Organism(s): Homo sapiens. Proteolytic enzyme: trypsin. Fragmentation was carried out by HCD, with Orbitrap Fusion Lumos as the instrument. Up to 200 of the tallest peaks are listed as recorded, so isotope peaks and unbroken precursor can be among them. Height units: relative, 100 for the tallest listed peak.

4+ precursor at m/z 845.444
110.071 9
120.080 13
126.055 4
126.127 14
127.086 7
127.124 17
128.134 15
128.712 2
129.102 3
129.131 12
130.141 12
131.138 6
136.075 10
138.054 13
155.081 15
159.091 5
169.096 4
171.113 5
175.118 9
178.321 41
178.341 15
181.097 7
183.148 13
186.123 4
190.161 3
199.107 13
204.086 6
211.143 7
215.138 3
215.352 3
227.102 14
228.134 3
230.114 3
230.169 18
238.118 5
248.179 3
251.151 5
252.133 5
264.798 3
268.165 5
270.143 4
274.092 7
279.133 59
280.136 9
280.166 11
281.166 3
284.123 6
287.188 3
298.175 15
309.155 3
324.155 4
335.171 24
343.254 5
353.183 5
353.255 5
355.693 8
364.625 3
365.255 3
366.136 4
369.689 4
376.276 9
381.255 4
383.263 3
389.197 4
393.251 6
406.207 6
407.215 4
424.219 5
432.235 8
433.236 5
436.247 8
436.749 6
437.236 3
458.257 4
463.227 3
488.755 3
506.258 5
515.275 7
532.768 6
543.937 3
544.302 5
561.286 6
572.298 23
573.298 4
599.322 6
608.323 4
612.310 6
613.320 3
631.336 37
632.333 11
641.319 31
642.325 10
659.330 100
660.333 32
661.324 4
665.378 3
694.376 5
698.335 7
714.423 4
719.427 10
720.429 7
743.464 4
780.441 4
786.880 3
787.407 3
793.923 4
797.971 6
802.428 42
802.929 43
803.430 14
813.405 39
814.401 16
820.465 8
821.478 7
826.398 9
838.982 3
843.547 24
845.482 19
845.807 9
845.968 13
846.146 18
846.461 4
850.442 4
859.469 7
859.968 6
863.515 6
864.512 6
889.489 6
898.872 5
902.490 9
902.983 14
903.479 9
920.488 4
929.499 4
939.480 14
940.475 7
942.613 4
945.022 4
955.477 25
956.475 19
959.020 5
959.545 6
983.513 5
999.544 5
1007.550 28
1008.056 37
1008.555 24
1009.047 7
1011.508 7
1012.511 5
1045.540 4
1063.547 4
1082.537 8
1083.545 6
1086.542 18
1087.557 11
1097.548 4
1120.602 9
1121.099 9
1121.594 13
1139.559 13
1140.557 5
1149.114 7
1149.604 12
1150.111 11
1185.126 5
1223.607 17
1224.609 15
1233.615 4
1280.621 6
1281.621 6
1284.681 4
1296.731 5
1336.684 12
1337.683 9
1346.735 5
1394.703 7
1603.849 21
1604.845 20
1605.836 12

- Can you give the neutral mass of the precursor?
  Multiplying (m/z − 1.00728) by 4 gives a neutral mass of 3377.747 Da.

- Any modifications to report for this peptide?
  Yes, it is modified: a TMT 6/10/11-plex tag on the N-terminus.

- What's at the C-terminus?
  Residue: arginine (R).

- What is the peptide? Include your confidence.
  [TMT6plex]-GGGGGGSPGPTAGPEPLSLPGILHFIQHEWAR
Chance of being right: 99%
Alternative assignments: none

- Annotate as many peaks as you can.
  110.071 imm. H, 120.080 imm. F, 126.127 tag reporter, 127.086 internal PG-CO, 127.124 tag reporter, 128.134 tag reporter, 129.131 tag reporter, 130.141 tag reporter, 131.138 tag reporter, 155.081 internal PG, 159.091 imm. W, 171.113 internal GI, 175.118 y1, 181.097 internal PT-H2O, 183.148 internal PL-CO, 199.107 internal PT, 211.143 internal PL, 227.102 internal PE, 230.114 internal TAG, 230.169 whole tag, 251.151 internal LH, 252.133 internal PGP, 268.165 internal LPG, 270.143 internal PTA, 280.166 internal PLS-H2O, 284.123 internal GPE, 287.188 b1, 298.175 internal PLS, 324.155 internal PEP, 353.183 internal PGPT, 424.219 internal PGPTA, 432.235 y3, 433.236 y3 isotope, 437.236 internal PEPL, 458.257 b4, 515.275 b5, 544.302 a6, 561.286 y4, 572.298 b6, 573.298 b6 isotope, 612.310 y9²⁺, 631.336 a7, 641.319 b7-H2O, 642.325 b7-H2O isotope, 659.330 b7, 660.333 b7 isotope, 665.378 internal PGILHF, 698.335 y5, 793.923 y13-NH3²⁺, 802.428 y13²⁺, 802.929 y13²⁺ isotope, 803.430 y13²⁺ 2nd isotope, 813.405 b9, 814.401 b9 isotope, 826.398 y6, 850.442 y14-NH3²⁺, 902.490 y15²⁺, 939.480 y7, 940.475 y7 isotope, 959.020 y16²⁺, 983.513 a11, 1007.550 y17²⁺, 1008.056 y17²⁺ isotope, 1008.555 y17²⁺ 2nd isotope, 1011.508 b11, 1012.511 b11 isotope, 1063.547 y18-NH3²⁺, 1082.537 b12, 1083.545 b12 isotope, 1086.542 y8, 1120.602 y19²⁺, 1121.099 y19²⁺ isotope, 1121.594 y19²⁺ 2nd isotope, 1139.559 b13, 1140.557 b13 isotope, 1149.114 y20²⁺, 1223.607 y9, 1224.609 y9 isotope, 1336.684 y10, 1337.683 y10 isotope, 1603.849 y13, 1604.845 y13 isotope, 1605.836 y13 2nd isotope

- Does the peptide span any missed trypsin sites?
  No, none.